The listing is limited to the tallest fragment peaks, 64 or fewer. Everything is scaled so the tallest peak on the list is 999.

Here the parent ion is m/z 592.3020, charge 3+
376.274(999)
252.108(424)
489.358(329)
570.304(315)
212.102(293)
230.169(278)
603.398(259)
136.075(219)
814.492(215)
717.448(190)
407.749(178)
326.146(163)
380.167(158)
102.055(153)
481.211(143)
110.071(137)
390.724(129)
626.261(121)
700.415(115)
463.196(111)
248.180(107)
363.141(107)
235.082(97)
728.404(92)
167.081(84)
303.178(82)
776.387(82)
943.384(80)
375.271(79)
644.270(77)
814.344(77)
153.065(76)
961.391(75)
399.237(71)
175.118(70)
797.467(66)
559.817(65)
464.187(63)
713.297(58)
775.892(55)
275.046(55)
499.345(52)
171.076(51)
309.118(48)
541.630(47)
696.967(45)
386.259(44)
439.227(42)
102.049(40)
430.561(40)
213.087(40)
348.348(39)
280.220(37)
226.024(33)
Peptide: NHQTYSTEPNNLK[TMT6plex], 0.99
Mods: a TMT 6/10/11-plex tag on K13
Formula: C73[13C]4H120N21[15N]O26
Monoisotopic mass: 1773.8849 Da
Intensity explained: 75%
Cleavages seen: 9 of 12
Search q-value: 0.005
Protein: Large ribosomal subunit protein eL28 (RCJMB04_34p20, Q5F346)
Organism: Gallus gallus
Observed mass: 1773.884 Da
Order not shown by the fragments: N1-H2, S6-E8
Ions assigned: 102.06: E immonium, 110.07: H immonium, 136.08: Y immonium, 212.10: int PN, 230.17: tag ion, 235.08: b2-NH3, 252.11: b2, 326.15: int PNN, 363.14: b3-NH3, 376.27: y1, 380.17: b3, 399.24: y5-NH3(2+), 407.75: y5(2+), 439.23: int PNNL, 463.20: b4-H2O, 464.19: b4-NH3, 481.21: b4, 489.36: y2, 603.40: y3, 626.26: b5-H2O, 644.27: b5, 700.42: y4-NH3, 713.30: b6-H2O, 717.45: y4, 797.47: y5-NH3, 814.34: b7-H2O, 814.49: y5, 943.38: b8-H2O, 961.39: b8

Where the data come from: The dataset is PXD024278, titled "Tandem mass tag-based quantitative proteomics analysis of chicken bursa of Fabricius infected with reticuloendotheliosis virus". The sample comes from Gallus gallus. Sample details: strain: specific-pathogen-free chicken; material: bursa of Fabricius; fraction: 5. Cleaved with trypsin. Recorded with HCD fragmentation (instrument: Q Exactive Plus).